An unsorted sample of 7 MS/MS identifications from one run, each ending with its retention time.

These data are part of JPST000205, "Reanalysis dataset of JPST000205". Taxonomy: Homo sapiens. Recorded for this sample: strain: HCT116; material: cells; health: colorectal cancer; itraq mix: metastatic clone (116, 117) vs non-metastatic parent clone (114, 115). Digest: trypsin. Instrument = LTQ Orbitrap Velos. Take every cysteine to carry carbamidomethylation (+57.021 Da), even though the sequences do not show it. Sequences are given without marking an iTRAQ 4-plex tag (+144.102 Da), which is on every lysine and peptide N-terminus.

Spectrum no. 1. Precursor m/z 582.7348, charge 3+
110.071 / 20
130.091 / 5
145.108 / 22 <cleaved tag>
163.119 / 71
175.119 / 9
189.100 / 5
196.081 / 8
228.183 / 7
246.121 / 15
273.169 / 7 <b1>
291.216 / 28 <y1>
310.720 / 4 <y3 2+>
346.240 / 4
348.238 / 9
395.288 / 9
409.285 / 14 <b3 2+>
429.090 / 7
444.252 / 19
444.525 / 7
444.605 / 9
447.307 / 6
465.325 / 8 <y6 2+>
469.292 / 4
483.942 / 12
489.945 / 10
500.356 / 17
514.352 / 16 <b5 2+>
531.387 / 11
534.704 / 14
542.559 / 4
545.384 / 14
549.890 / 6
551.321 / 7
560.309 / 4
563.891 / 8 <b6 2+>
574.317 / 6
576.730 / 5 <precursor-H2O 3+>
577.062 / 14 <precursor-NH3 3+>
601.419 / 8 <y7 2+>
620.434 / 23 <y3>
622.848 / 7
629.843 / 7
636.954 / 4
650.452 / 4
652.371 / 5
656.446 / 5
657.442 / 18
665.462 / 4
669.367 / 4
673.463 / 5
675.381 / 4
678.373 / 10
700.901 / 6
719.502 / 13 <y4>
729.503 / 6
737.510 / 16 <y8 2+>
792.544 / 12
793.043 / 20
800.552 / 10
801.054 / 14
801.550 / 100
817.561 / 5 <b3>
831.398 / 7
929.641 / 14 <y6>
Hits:
* QKKPLVGKK, probability 0.99
Retention time: 9.1 min

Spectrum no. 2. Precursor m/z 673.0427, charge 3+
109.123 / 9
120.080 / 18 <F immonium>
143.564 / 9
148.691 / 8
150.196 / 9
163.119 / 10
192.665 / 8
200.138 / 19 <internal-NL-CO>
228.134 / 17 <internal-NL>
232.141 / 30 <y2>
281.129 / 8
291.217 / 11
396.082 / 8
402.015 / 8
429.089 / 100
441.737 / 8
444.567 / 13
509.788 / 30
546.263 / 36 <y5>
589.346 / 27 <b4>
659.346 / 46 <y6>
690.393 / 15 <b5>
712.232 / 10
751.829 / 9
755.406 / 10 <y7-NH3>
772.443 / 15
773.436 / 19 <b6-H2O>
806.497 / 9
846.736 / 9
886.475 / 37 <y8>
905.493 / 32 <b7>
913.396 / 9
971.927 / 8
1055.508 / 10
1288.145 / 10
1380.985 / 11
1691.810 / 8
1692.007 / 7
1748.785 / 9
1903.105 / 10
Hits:
* FSPLTTNLINLLAENGR, probability 0.99
Retention time: 129.8 min

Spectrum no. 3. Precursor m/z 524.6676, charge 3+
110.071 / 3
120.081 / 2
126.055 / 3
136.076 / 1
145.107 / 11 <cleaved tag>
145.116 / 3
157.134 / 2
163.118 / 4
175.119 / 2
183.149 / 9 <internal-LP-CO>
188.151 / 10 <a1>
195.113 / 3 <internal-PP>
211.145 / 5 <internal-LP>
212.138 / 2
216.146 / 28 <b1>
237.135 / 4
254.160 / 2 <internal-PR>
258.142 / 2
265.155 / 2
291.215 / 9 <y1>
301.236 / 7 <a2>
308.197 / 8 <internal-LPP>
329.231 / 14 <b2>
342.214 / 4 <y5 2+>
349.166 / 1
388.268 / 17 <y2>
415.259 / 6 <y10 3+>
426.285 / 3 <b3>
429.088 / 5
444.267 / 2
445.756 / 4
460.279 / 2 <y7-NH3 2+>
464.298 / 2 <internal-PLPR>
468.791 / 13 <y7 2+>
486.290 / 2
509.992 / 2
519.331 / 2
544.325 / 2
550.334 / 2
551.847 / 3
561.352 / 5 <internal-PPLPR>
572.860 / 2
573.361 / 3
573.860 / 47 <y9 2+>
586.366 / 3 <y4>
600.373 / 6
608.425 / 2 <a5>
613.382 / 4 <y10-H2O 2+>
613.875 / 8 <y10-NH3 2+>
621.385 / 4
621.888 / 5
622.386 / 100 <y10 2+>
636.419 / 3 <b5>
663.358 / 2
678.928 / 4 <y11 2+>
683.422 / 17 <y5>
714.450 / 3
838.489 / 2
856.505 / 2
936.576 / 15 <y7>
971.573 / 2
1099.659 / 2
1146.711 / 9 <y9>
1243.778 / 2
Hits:
* ALPPLPRPPTPK, probability 0.99
Retention time: 62.3 min

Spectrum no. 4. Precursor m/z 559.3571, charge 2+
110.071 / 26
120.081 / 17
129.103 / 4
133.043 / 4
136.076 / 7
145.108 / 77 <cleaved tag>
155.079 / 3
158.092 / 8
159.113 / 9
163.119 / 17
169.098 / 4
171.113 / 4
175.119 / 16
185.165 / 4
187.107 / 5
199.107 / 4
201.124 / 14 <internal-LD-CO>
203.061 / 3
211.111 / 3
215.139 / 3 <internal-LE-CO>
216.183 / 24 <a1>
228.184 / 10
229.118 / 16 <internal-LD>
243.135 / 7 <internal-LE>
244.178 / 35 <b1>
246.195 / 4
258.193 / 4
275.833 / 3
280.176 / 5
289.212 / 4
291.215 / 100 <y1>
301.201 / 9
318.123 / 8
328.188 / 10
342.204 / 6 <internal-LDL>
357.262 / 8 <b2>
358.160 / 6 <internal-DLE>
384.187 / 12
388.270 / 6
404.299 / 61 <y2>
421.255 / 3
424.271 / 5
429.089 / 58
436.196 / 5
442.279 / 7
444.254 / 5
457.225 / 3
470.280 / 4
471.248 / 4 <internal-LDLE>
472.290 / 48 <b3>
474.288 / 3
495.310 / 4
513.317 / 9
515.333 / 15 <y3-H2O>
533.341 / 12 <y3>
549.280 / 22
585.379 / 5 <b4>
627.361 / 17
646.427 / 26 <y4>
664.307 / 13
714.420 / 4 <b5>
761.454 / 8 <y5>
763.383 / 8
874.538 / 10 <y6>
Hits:
* VLDLELK, probability 0.99
Retention time: 74.0 min

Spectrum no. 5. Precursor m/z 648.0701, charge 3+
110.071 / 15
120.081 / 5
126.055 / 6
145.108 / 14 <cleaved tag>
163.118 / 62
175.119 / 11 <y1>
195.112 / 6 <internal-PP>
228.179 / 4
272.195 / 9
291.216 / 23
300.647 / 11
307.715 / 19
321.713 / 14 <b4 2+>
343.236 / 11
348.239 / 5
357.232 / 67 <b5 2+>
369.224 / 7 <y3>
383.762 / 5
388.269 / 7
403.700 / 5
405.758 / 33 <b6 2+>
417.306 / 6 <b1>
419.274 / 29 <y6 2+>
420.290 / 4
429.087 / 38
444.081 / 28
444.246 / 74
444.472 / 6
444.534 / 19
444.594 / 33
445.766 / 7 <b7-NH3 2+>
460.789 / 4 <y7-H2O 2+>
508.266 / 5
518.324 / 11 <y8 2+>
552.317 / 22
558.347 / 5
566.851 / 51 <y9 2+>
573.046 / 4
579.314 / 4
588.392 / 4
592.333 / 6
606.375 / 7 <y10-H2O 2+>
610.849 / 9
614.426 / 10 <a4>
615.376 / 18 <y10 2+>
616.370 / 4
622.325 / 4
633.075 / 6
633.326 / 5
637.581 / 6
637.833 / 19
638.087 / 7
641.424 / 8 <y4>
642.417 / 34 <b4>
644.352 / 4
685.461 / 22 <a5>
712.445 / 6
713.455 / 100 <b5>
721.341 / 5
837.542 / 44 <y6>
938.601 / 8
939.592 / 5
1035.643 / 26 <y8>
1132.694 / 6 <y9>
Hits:
* KGPAAPPPTPVKPPR, probability 0.99
Retention time: 27.1 min

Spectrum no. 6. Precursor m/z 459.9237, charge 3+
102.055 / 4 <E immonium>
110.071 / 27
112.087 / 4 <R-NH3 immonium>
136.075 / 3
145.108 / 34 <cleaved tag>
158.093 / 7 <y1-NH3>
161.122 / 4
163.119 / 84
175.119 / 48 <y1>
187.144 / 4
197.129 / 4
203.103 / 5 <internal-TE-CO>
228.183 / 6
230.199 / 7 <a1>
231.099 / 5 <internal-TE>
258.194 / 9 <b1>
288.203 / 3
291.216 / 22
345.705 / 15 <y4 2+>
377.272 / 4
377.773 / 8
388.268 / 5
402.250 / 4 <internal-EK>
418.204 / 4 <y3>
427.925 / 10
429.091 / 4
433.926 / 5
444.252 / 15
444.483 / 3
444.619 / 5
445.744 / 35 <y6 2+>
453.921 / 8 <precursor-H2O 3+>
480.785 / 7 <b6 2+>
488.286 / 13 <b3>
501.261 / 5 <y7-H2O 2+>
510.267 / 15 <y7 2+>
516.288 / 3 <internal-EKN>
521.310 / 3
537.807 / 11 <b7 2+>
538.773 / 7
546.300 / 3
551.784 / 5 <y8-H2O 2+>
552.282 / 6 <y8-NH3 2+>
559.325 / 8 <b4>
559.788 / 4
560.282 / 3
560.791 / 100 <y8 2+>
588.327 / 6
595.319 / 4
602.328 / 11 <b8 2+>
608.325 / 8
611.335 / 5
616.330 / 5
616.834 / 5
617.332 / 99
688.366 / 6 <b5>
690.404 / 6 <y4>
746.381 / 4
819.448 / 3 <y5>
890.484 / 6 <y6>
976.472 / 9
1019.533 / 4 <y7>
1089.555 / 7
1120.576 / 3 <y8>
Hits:
* ITEAEKNER, probability 0.99
Retention time: 13.0 min

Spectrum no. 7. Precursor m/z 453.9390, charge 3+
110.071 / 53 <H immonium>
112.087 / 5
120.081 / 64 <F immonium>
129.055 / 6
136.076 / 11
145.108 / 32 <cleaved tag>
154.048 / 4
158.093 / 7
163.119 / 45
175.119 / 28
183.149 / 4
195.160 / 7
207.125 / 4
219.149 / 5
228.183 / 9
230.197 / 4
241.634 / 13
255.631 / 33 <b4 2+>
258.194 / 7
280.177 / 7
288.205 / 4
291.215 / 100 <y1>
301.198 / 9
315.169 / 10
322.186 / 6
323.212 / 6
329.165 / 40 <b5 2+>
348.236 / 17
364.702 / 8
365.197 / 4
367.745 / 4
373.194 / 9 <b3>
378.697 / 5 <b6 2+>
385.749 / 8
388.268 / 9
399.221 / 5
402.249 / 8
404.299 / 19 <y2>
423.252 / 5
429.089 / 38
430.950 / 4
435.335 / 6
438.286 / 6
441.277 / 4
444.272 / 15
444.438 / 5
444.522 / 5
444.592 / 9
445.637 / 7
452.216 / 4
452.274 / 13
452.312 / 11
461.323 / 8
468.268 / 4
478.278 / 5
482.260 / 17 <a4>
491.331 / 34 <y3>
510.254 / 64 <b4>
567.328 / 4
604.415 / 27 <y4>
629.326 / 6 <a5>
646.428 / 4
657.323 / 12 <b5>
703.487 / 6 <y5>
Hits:
* NGGHFVISIK, probability 0.99
Retention time: 54.8 min